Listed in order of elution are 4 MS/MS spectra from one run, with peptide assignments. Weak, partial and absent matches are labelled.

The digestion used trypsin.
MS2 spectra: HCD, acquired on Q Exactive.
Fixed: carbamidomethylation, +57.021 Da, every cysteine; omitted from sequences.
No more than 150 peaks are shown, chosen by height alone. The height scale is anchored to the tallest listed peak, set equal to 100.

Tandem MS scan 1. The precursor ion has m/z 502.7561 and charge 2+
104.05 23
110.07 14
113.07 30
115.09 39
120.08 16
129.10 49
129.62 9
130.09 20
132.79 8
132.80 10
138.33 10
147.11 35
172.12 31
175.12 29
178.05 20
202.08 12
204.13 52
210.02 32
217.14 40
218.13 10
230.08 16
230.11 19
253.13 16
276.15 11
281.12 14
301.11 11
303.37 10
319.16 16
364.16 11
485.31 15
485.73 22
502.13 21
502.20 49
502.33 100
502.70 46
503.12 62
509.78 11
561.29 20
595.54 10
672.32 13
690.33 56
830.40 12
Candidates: unknown

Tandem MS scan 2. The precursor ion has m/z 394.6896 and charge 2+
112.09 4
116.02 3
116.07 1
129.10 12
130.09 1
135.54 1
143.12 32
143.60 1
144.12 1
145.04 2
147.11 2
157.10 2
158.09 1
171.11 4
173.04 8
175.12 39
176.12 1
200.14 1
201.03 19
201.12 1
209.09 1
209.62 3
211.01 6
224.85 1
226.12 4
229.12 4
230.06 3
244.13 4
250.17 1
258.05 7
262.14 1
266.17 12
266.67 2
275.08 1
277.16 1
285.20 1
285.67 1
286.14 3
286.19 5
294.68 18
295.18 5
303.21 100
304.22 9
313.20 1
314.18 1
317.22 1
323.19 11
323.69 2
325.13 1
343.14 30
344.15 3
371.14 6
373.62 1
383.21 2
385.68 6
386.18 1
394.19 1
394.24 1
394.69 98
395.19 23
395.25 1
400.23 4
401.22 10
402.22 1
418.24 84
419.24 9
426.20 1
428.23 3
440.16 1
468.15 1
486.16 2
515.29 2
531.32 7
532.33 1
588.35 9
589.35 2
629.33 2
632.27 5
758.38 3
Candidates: no peptide assigned

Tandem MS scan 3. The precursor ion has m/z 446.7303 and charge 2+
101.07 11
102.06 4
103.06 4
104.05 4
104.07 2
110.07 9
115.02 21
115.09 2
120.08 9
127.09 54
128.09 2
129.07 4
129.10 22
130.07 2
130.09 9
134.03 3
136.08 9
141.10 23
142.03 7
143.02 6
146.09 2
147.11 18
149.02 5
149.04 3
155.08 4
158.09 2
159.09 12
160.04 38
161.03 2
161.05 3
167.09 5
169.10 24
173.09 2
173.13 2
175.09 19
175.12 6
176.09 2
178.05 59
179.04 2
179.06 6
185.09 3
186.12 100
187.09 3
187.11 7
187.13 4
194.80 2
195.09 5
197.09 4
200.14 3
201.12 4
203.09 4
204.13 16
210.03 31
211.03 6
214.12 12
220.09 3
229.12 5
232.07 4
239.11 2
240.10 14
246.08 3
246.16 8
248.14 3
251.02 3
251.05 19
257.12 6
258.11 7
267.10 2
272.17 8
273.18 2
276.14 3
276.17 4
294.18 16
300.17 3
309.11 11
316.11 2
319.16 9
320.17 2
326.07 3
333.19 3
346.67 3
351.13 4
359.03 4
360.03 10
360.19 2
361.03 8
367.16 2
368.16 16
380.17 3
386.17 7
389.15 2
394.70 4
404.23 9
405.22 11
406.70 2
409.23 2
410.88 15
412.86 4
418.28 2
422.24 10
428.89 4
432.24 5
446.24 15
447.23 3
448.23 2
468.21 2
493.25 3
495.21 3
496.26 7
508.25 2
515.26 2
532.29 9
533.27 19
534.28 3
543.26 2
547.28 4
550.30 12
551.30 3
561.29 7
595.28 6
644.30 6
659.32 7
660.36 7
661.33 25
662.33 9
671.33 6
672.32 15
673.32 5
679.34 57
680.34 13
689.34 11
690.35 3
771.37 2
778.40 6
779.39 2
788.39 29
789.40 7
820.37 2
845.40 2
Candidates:
1. NVEQQFK (confidence 98%)
Peak labels:
| m/z | ion |
|---|---|
| 101.07 | Imm-Q |
| 102.06 | Imm-E |
| 120.08 | Imm-F |
| 129.10 | y1-H2O |
| 130.09 | y1-NH3 |
| 147.11 | y1 |
| 186.12 | a2 |
| 187.13 | a2 13C |
| 197.09 | b2-NH3 |
| 214.12 | b2 |
| 276.17 | y2-H2O |
| 294.18 | y2 |
| 368.16 | internal EQQ-H2O |
| 386.17 | internal EQQ |
| 405.22 | y3-NH3 |
| 422.24 | y3 |
| 532.29 | y4-H2O |
| 533.27 | y4-NH3 |
| 534.28 | y4-NH3 13C |
| 550.30 | y4 |
| 551.30 | y4 13C |
| 661.33 | y5-H2O |
| 679.34 | y5 |
| 680.34 | y5 13C |

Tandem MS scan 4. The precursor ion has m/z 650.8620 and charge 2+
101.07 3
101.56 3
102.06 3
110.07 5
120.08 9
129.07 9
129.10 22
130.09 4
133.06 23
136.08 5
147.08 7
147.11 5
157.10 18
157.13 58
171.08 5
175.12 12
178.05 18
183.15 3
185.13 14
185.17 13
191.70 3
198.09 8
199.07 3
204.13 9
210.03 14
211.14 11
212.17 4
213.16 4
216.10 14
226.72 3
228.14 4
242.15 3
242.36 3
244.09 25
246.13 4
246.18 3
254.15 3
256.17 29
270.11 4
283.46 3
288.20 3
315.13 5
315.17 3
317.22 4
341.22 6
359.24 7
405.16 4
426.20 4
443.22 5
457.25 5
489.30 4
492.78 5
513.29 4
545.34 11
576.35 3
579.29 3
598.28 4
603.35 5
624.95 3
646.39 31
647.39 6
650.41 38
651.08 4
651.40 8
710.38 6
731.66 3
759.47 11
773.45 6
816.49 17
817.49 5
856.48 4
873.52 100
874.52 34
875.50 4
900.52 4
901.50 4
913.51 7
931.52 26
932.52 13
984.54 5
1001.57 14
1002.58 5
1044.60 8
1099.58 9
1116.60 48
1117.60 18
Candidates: none found
Some peaks fit a peptide that may have been co-isolated: GVVIGTGLNTAIGK/2 at m/z 650.38, with y1 147.11, b2 157.10, y2 204.13, b3 256.17, y3 317.22, y5 489.30, y6 603.35, y8 773.45, y10 931.52, y11 1044.60